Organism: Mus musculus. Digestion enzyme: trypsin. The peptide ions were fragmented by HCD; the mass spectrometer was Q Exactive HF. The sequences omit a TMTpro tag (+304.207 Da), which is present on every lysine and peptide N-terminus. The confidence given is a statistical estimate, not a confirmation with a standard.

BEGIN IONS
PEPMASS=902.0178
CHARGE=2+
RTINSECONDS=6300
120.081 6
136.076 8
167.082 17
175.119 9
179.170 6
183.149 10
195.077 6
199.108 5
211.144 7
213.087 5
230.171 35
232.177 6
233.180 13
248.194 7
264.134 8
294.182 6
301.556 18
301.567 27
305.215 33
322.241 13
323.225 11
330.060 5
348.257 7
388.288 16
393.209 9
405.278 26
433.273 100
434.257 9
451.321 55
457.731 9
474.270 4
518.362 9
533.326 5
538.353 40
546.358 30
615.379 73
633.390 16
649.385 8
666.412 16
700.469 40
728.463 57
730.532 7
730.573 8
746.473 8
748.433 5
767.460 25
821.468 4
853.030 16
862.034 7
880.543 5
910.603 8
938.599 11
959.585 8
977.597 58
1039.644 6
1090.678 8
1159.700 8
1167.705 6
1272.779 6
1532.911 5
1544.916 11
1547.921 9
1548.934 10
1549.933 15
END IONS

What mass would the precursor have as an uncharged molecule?
The neutral mass is 1802.021 Da, from (m/z − 1.00728) × 2.

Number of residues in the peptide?
The peptide is 10 residues long.

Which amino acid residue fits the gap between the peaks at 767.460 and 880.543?
The observed gap, 113.083, agrees with the residue mass of leucine or isoleucine (L/I), 113.084.

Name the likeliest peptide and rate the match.
QLS(ph)LPLTQSK
Probability: 99%

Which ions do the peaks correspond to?
- 433.273: b1
- 615.379: b3-H3PO4
- 977.597: y6
- 728.463: b4-H3PO4
- 451.321: y1
- 538.353: y2
- 305.215: intact tag
- 546.358: b2
- 405.278: a1
- 767.460: y4
- 666.412: y3
- 853.030: prec-H3PO4^2+
- 938.599: b6-H3PO4
- 183.149: int LP-CO
- 518.362: a2
- 649.385: y3-NH3
- 1159.700: y8-H3PO4
- 959.585: y6-H2O
- 1090.678: y7
- 211.144: int LP
- 1167.705: b8-H3PO4
- 1039.644: b7-H3PO4
- 1272.779: y9-H3PO4
- 880.543: y5

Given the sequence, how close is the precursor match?
Theoretical m/z 902.0173; mass error +0.6 ppm.

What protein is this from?
Myotubularin-related protein 12 (Mtmr12, Q80TA6), residues 562 to 571.

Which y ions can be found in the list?
y1, y2, y3, y4, y5, y6 and y7.

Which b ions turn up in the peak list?
b1 and b2.